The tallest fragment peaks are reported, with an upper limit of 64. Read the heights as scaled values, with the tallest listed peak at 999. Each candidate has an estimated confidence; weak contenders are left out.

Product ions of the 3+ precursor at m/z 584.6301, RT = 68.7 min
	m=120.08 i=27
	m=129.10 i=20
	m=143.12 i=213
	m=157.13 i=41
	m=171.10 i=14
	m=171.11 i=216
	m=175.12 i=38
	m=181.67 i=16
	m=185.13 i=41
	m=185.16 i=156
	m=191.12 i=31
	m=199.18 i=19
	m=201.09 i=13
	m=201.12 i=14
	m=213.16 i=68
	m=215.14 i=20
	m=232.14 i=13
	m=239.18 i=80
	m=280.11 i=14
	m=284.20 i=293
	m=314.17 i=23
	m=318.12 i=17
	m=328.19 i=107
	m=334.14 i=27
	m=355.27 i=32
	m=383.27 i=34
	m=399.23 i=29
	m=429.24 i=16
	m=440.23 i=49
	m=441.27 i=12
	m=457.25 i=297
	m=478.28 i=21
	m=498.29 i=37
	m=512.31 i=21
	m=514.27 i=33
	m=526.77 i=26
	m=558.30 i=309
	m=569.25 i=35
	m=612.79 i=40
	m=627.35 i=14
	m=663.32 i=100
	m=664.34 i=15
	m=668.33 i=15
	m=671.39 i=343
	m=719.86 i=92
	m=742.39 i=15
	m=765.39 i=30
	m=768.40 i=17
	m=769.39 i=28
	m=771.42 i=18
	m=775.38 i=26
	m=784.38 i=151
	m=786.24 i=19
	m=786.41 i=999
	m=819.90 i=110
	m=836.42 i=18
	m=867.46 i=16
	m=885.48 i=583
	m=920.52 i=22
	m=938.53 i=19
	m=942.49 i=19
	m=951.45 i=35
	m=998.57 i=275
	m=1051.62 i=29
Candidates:
#1 LAELTGDRDIVAYC[Carbamidomethyl]R (90%)
Formula: C74H122N22O25S; Mass error: +0.7 ppm; Share of listed intensity explained: 14%; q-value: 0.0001; Organism: Mycobacterium tuberculosis; Precursor neutral mass: 1750.868 Da; Stretches of unproven order: G6-D7, R8-I10, A12-C14
Ions assigned: 175.12 = y1 +R, 569.25 = y4 +AYC[Carbamidomethyl], 668.33 = y5 +V, 526.77 = y8^2+ +RDI, 612.79 = y10^2+ +GD, 663.32 = y11^2+ +T, 719.86 = y12^2+ +L, 784.38 = y13^2+ +E, 819.90 = y14^2+ +A, 185.13 = b2 +LA, 314.17 = b3 +E, 318.12 = y2-NH3, 775.38 = y13-H2O^2+, 157.13 = a2
Apparently also in the isolation window: AVLVDITPQGR/2 at m/z 584.84, with 171.11 = b2, 232.14 = y2, 284.20 = b3, 383.27 = b4, 457.25 = y4, 498.29 = b5, 558.30 = y5, 671.39 = y6, 786.41 = y7, 885.48 = y8, 998.57 = y9

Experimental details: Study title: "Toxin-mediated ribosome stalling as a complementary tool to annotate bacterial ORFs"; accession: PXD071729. The sample was prepared from Mycobacterium tuberculosis H37Rv. The proteins were cleaved with trypsin. Which instrument? Orbitrap Eclipse.